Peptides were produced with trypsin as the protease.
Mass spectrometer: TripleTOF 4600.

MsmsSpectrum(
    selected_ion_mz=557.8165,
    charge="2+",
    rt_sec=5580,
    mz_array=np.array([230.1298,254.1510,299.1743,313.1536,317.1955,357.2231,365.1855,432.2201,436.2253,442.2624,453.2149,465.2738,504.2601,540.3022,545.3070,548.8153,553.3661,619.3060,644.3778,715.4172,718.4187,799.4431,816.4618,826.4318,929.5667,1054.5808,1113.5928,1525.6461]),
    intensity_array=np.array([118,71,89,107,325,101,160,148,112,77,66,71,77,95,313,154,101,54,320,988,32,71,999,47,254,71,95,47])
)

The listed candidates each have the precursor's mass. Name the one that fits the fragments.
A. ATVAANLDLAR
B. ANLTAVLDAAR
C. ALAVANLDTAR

Option B. Matching b and y ions: 0 for A, 8 for B and 0 for C.

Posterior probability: 99%
Peak labels:
- 299.1743: b3
- 317.1955: y3
- 432.2201: y4
- 465.2738: y9^2+
- 545.3070: y5
- 548.8153: prec-H2O^2+
- 644.3778: y6
- 715.4172: y7
- 799.4431: y8-NH3
- 816.4618: y8